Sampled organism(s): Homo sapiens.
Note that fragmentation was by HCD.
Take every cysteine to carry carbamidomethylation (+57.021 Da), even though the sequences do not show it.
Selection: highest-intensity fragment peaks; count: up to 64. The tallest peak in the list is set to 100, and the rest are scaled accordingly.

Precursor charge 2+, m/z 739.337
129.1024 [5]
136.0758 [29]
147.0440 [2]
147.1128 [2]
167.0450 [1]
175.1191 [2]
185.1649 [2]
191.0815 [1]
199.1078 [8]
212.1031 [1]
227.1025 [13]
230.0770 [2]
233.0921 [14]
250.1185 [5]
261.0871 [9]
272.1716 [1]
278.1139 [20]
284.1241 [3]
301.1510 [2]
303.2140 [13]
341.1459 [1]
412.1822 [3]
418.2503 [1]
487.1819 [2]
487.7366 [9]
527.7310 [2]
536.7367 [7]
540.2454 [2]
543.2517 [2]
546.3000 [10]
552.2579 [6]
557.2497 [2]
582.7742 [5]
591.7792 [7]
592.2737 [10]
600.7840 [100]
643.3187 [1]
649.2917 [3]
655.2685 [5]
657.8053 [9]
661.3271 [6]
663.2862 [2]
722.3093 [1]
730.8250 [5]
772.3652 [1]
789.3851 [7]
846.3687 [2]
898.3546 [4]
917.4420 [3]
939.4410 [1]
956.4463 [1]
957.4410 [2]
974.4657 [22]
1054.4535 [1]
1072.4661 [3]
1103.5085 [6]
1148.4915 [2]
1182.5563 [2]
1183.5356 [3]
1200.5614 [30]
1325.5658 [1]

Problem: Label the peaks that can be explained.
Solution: {"y1": 147.1128, "y2": 303.2140, "y4": 546.3000, "y5": 661.3271, "y6": 789.3851, "y7": 917.4420, "y8": 974.4657, "y8^2": 487.7366, "y9": 1103.5085, "y9^2": 552.2579, "y10": 1200.5614, "y10^2": 600.7840, "y11^2": 657.8053, "b2": 278.1139, "y1-H2O": 129.1024, "y5-H2O": 643.3187, "y6-NH3": 772.3652, "y8-H2O": 956.4463, "y8-NH3": 957.4410, "y9-H2O^2": 543.2517, "y10-H2O": 1182.5563, "y10-NH3": 1183.5356, "y10-H2O^2": 591.7792, "y10-NH3^2": 592.2737, "y11-NH3^2": 649.2917, "b2-NH3": 261.0871, "b4-NH3": 487.1819, "a2": 250.1185, "precursor-NH3^2": 730.8250, "int PE-CO": 199.1078, "int NP": 212.1031, "int PE": 227.1025, "int PEG": 284.1241, "int NPE": 341.1459, "int PEGQ": 412.1822, "int PEGQQ": 540.2454, "int PEGQQD": 655.2685, "imm(Y)": 136.0758}

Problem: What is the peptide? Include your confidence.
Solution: YNPEGQQDQDRK
ID confidence: 0.99

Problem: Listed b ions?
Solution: b2.

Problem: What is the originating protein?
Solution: A-kinase anchor protein 4 (AKAP4, Q5JQC9), residues 29 to 40.

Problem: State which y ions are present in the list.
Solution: y1, y2, y4, y5, y6, y7, y8, y9, y10 and y11.

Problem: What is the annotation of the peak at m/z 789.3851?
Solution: m/z 789.3851 corresponds to y6, i.e. the last 6 residues (QDQDRK), charge 1+.